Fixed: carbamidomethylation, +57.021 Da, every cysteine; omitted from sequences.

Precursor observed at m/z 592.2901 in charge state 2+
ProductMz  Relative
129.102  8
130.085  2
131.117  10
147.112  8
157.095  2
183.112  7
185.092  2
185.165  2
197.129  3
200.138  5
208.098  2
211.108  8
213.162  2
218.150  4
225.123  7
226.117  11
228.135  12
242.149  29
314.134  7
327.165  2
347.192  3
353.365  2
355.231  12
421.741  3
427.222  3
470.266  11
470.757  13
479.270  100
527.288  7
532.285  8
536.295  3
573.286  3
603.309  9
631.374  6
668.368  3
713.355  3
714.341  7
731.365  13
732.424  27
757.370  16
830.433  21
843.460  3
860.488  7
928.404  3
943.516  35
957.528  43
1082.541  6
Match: SPELPSPEAEK
Confidence in the match: very likely
Modifications: none | Precursor error: -9.4 ppm | Share of listed intensity explained: 11% | Bonds covered: 6 of 10 | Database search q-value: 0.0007 | Measured neutral mass: 1182.566 Da | Order not shown by the fragments: S1-P2, P5-S6, P7-E8, A9-E10
Peak identities:
757.370 y7
129.102 y1-H2O
147.112 y1
314.134 b3
427.222 b4
347.192 y3
573.286 y5
157.095 a2
130.085 y1-NH3
185.092 b2
Probably co-isolated: LNPQTVNSIAK [z=2] - y2 218.150, b2 228.135, y6 631.374, y7 732.424, y8 860.488, y9 957.528

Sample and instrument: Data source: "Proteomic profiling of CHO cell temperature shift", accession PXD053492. Sample organism: Cricetulus griseus. The proteins had been digested by trypsin. Precursors were fragmented using HCD; instrument: Orbitrap Eclipse.